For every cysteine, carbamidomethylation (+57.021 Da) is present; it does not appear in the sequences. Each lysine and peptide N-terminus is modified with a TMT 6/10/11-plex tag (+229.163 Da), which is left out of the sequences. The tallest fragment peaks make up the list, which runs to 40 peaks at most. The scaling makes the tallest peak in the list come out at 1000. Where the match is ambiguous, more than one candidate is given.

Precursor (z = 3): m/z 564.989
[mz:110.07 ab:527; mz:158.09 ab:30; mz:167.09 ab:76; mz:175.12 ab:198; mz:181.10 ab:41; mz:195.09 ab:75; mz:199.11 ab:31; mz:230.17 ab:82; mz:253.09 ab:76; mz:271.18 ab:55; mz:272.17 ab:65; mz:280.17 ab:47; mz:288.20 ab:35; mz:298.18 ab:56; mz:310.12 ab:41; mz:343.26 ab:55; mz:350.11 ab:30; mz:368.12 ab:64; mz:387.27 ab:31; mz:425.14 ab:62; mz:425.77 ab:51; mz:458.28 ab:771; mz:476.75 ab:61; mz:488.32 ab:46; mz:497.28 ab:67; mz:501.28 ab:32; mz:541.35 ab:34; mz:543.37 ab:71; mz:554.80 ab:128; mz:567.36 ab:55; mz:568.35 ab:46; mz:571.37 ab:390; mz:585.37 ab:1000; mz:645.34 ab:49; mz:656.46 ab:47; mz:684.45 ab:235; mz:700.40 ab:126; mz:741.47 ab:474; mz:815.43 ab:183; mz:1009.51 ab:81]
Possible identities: {"LDILGHDDPTVIR": 0.99}
Mods: only the fixed ones
Molecular formula: C72[13C]4H126N19[15N]O23
Explained intensity: 95%
Bonds covered: 12 of 12
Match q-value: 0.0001
Taxon: Desulfitobacterium hafniense
Measured neutral mass: 1691.945 Da
Order not shown by the fragments: none
Matched peaks: y(1) 175.12 | y(2) 288.20 | y(3) 387.27 | y(4) 488.32 | y(5) 585.37 | y(6) 700.40 | y(7) 815.43 | y(8)^2+ 476.75 | y(9) 1009.51 | b(1) 343.26 | b(2) 458.28 | b(3) 571.37 | b(4) 684.45 | b(5) 741.47 | b(7)^2+ 497.28 | b(8)^2+ 554.80 | y(1)-NH3 158.09 | y(2)-NH3 271.18 | y(5)-H2O 567.36 | y(5)-NH3 568.35 | a(3) 543.37 | a(4) 656.46 | int GH-CO 167.09 | int PT-H2O 181.10 | int GH 195.09 | int PT 199.11 | int HD 253.09 | int PTV-H2O 280.17 | int PTV 298.18 | int GHD 310.12 | int HDD 368.12 | int GHDD 425.14 | H immonium 110.07 | whole tag 230.17

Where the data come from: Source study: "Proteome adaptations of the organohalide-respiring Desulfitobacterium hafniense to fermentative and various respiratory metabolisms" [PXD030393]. The sample is from Desulfitobacterium hafniense DCB-2. Recorded for this sample: strain: DCB-2; material: cells; extract: OFF-Gel peptide fraction; fraction: 01. For digestion, trypsin was used. The spectra come from Orbitrap Fusion Lumos, and fragmentation was by HCD.